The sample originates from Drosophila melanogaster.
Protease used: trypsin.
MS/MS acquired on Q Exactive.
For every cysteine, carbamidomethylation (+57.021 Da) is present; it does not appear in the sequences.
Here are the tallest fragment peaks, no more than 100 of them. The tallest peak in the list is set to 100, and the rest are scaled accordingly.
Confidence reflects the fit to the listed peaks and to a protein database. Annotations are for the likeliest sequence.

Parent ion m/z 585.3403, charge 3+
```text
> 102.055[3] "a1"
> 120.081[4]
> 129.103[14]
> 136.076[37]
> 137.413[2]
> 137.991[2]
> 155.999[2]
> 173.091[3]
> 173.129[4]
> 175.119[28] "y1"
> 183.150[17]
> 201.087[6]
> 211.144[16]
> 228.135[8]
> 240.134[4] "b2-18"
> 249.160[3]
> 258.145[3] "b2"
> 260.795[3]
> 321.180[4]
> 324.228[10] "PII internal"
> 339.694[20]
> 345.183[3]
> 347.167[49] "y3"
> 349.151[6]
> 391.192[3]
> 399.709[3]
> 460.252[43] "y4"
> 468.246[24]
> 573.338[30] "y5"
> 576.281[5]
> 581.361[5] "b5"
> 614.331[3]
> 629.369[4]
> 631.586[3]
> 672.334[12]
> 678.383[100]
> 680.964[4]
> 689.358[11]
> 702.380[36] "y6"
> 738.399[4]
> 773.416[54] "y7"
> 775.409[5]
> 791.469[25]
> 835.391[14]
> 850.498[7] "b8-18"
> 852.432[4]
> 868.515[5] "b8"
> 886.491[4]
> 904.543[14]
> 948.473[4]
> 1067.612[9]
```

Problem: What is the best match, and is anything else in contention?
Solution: EKPIIISSIAELLGDR [confident, 99%]

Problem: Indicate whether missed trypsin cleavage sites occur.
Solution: No, none.